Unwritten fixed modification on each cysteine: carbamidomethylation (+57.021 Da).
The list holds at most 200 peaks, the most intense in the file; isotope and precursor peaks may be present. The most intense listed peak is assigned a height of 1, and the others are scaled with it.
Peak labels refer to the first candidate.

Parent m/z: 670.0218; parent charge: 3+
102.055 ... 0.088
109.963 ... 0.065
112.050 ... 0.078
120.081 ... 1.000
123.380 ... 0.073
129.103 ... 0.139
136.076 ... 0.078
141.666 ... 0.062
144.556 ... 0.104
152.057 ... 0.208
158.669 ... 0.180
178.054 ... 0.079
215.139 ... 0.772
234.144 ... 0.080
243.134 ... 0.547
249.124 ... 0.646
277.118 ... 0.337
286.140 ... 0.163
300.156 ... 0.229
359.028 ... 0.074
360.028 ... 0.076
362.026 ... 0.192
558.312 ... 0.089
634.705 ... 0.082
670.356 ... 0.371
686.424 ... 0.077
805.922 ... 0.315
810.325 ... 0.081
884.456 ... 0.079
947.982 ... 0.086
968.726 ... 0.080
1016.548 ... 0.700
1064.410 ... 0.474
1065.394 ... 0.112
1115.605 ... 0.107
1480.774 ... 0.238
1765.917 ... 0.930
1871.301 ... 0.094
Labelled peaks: {"686.424": "y6", "1016.548": "y9", "1115.605": "y10", "558.312": "y10^2", "1480.774": "y13", "1765.917": "y16", "947.982": "y17^2", "243.134": "b2", "300.156": "b3", "129.103": "y1-H2O", "215.139": "a2", "249.124": "int. EF-CO", "277.118": "int. EF", "286.140": "int. EGV", "102.055": "imm E", "120.081": "imm F"}
Candidates, best first:
- IEGVEFFAVNTDAQALRK (90%)
Modifications: none
Chemical formula: C90H142N24O28
Calculated mass: 2007.0425 Da
Precursor error: +0.5 ppm
Backbone bonds with an ion: 7 of 17
From protein: Cell division protein FtsZ (ftsZ, P0A9A8)
Species: Escherichia coli
Measured neutral mass: 2007.044 Da
Residues whose order the peaks leave open: V4-E5, F6-A8, N10-D12, A13-K18

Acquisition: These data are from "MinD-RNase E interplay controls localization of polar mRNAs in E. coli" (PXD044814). Derived from Escherichia coli. Conditions of this sample: strain: chi1488 (minicell-producing); material: minicells (cell poles); extract: anti-GFP pull-down of MS2-GFP-bound RNA, on-bead tryptic digest. The proteins were cleaved with trypsin. Instrument used: Q Exactive Plus. These are deconvoluted peaks, so an ion of higher charge, the precursor included, can appear at its 1+ m/z.